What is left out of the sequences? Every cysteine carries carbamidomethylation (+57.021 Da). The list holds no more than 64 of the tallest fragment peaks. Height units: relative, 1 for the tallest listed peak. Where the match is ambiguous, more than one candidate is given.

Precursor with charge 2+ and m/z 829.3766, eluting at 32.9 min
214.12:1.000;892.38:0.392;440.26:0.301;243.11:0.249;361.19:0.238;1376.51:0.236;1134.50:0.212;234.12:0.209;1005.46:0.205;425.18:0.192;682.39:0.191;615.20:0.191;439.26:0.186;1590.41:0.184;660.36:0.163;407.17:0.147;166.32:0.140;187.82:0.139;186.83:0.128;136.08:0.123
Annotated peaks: y(2) 243.11; y(7) 892.38; y(8) 1005.46; y(9) 1134.50; b(2) 214.12; b(3) 361.19; NFY internal 425.18; Imm-Y 136.08
Match: VNFYEIENKDYHS
Estimated confidence: 99%
Other possibilities: none found
PTMs: none; Calculated monoisotopic mass: 1656.7420 Da; Precursor error: -2.0 ppm; Share of listed intensity explained: 54%; Bond coverage: 6 of 12; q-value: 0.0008; Protein's organism: Flavobacterium johnsoniae; Termini: one end was not made by the enzyme

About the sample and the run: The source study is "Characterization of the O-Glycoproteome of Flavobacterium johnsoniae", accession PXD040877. Species: Flavobacterium johnsoniae UW101. Sample details: strain: UW101; extract: SDS-PAGE gel bands, trypsin digest. Protein digestion was performed with trypsin. MS used: Orbitrap Fusion Lumos.